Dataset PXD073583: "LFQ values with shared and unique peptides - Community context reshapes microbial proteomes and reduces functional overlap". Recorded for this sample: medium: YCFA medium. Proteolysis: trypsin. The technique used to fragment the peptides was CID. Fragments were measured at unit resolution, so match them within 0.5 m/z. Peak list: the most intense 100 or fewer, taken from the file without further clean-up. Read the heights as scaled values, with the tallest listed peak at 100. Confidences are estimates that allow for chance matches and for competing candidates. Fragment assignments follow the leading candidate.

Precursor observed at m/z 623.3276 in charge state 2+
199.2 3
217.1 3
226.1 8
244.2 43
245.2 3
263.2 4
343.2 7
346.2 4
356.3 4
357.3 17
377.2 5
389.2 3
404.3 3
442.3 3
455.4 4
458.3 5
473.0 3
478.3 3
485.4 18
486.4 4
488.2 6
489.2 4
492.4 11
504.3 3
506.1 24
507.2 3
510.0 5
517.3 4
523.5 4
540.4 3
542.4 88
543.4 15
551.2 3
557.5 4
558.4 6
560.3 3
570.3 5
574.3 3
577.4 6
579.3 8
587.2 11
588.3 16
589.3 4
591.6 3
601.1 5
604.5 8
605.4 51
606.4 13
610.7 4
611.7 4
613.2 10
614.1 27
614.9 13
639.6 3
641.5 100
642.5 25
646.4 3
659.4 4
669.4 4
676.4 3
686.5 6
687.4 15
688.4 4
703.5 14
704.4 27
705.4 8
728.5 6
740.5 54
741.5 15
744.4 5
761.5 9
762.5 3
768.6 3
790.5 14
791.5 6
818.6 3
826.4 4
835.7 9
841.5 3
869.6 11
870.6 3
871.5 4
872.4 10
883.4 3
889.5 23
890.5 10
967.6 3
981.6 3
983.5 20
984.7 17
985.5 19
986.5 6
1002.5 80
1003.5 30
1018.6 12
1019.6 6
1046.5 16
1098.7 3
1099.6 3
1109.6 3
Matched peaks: y2 +PK (244.2); y3 +I (357.3); y5 +GA (485.4); y6 +G (542.4); y7 +V (641.5); y8 +V (740.5); y9 +E (869.6); y10 +N (983.5); y10++ (492.4); y11 +D (1098.7); b2 +FD (263.2); b3 +N (377.2); b4 +E (506.1); b5 +V (605.4); b6 +V (704.4); b7 +G (761.5); b9 +GA (889.5); b10 +I (1002.5); b11 +P (1099.6); y2-H2O (226.1); b4-H2O (488.2); b5-H2O (587.2); b5-NH3 (588.3); b6-NH3 (687.4); b7-NH3 (744.4); b9-NH3 (872.4); b10-NH3 (985.5); a4 (478.3); a5 (577.4); y5 isotope (486.4); b4 isotope (507.2); y6 isotope (543.4); b5-NH3 isotope (589.3); b5 isotope (606.4); y7 isotope (642.5); b6-NH3 isotope (688.4); b6 isotope (705.4); y8 isotope (741.5); b7 isotope (762.5); y9 isotope (870.6); b9 isotope (890.5); b10-NH3 isotope (986.5); b10 isotope (1003.5)
Candidates:
1) FDNEVVGGAIPK (confidence 99%)
Theoretical neutral mass: 1244.6401 Da | Mass error: +0.4 ppm | Matched intensity: 72% | Species: Butyrivibrio fibrisolvens | Neutral mass: 1244.641 Da